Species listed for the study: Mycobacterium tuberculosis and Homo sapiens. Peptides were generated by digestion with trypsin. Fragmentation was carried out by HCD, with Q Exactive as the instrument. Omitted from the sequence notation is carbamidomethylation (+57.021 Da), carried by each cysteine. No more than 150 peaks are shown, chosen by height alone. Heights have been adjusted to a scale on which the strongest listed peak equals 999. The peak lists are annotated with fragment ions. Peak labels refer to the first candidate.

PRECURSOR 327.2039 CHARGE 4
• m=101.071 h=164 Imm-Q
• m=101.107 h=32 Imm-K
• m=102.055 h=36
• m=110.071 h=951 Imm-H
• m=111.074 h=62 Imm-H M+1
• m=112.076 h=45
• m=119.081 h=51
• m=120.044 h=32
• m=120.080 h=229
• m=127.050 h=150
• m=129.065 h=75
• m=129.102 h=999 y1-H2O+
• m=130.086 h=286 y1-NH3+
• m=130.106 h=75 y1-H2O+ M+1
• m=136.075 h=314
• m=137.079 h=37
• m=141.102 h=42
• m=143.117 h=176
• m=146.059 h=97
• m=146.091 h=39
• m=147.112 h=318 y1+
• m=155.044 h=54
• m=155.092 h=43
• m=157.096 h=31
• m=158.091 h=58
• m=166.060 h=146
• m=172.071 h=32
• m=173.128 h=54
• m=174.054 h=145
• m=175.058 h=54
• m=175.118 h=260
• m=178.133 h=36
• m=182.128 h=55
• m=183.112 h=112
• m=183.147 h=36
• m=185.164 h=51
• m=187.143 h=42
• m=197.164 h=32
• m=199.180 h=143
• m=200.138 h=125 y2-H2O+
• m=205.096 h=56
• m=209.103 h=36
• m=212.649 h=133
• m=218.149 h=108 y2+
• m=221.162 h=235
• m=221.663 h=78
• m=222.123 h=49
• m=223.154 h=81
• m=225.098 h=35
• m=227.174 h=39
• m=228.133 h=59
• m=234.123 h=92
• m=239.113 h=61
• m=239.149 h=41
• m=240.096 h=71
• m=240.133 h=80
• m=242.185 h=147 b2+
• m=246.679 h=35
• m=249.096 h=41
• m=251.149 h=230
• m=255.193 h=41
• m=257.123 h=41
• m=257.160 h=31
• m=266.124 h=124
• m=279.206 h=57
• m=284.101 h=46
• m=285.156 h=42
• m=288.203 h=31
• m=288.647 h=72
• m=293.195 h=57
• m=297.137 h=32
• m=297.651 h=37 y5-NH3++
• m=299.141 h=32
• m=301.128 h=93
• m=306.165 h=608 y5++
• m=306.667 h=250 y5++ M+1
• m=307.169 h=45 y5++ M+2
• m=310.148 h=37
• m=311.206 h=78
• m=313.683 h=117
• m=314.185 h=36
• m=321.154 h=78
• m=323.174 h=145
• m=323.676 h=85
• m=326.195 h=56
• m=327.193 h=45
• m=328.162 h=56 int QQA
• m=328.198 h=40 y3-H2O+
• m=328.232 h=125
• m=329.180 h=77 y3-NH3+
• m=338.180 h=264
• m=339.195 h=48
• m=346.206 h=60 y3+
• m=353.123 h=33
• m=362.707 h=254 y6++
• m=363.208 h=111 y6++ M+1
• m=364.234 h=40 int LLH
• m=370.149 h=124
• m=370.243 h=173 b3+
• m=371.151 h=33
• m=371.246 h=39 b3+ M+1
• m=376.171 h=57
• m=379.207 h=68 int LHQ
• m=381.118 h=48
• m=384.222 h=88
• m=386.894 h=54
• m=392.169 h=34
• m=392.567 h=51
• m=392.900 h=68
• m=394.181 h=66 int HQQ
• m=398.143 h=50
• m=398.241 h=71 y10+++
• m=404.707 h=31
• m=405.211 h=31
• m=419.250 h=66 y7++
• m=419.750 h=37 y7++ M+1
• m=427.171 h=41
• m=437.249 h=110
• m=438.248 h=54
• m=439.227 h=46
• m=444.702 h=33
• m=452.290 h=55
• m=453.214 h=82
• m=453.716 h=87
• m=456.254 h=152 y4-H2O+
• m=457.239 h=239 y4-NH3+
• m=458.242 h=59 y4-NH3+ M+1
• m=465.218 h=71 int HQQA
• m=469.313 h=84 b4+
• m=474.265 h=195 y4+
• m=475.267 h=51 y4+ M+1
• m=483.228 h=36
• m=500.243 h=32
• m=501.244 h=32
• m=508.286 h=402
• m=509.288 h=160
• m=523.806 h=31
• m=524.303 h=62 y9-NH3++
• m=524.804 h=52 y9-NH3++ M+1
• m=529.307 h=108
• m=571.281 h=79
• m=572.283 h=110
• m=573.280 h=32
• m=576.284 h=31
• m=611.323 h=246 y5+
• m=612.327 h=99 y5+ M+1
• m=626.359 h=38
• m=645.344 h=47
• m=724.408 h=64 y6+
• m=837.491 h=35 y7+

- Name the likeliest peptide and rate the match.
  LKQVLLHQQAK
Chance of being right: 99%

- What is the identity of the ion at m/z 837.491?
  The ion observed at m/z 837.491 is y7+. It represents the last 7 residues (LLHQQAK), charge 1+.

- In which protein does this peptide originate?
  Lactotransferrin (LTF, P02788, Homo sapiens), residues 628 to 638.

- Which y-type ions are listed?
  y1, y2, y3, y4, y5, y6, y7 and y10.